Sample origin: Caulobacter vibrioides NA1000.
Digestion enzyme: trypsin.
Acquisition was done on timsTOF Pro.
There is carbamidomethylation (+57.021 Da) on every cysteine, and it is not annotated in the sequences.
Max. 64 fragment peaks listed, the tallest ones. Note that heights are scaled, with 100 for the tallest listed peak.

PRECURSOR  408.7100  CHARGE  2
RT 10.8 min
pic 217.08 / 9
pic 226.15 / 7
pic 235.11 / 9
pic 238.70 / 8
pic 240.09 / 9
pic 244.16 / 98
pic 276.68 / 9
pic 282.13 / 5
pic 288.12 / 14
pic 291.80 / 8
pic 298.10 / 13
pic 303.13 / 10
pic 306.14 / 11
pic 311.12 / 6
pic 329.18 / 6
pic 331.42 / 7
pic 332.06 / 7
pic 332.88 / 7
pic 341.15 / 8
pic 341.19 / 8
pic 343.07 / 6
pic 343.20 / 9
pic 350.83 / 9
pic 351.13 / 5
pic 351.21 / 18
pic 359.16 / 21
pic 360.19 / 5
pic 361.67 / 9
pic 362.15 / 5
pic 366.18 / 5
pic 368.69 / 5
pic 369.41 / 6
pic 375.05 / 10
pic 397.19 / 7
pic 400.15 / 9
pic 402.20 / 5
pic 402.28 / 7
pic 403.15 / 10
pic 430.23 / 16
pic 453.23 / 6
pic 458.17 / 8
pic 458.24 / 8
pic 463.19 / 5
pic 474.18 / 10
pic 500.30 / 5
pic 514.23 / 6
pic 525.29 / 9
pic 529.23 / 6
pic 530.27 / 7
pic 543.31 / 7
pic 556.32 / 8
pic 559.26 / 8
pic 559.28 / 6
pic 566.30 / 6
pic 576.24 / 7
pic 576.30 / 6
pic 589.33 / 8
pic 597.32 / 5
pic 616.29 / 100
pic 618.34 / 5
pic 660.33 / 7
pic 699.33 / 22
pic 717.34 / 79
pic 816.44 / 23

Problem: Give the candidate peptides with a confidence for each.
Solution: VTGEADPK
Certainty: 0.99
Could also be: none close

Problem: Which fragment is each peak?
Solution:
  244.16 y_2 +PK
  430.23 y_4 +AD
  559.26 y_5 +E
  616.29 y_6 +G
  717.34 y_7 +T
  226.15 y_2-H2O
  699.33 y_7-H2O
  288.12 internal-TGE

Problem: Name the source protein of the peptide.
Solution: NADH-quinone oxidoreductase subunit F (nuoF, A0A0H3C9B9), residues 370 to 377.

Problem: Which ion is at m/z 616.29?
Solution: What appears at m/z 616.29 is y_6, namely the last 6 residues (GEADPK), charge 1+.